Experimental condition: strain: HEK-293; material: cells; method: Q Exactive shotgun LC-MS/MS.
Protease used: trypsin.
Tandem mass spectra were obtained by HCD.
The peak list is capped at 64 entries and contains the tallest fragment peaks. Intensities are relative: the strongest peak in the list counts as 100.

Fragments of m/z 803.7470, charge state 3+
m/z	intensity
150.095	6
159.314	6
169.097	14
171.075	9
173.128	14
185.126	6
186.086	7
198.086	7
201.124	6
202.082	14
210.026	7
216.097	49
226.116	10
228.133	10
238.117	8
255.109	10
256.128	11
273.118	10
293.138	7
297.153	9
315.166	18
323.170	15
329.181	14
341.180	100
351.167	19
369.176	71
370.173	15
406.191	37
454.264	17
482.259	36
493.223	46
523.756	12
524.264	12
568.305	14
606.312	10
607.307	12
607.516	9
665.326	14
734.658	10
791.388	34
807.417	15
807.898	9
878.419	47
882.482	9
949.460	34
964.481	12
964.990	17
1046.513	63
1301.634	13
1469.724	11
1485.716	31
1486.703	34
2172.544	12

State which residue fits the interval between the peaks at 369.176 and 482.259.
The two peaks differ by 113.083; this matches leucine or isoleucine (L/I), residue mass 113.084.

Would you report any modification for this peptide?
Yes, the peptide is modified: cyclisation to pyroglutamate on the N-terminus.

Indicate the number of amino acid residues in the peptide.
It contains 25 residues.

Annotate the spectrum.
* 406.191 = y4
* 493.223 = y5 +S
* 606.312 = y6 +L
* 791.388 = y8 +GQ
* 878.419 = y9 +S
* 949.460 = y10 +A
* 1046.513 = y11 +P
* 523.756 = y11++
* 1301.634 = y14 +GPT
* 1485.716 = y16 +PS
* 807.417 = y17++ +K
* 964.481 = y20++ +NSL
* 369.176 = b4
* 482.259 = b5 +I
* 351.167 = b4-H2O
* 665.326 = b7-H2O
* 341.180 = a4
* 454.264 = a5
* 169.097 = int PA
* 173.128 = int SL-CO
* 186.086 = int GQ
* 198.086 = int ASG-H2O
* 201.124 = int SL
* 202.082 = int NS
* 216.097 = int ASG
* 228.133 = int IN
* 238.117 = int GPT-H2O
* 255.109 = int SGQ-H2O
* 256.128 = int GPT
* 273.118 = int SGQ
* 297.153 = int INS-H2O
* 315.166 = int INS
* 329.181 = int QLS
* 964.990 = y20++ isotope

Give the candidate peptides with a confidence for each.
(pyro)-QGSLINSLKPSGPTPASGQLSSGDK [99%]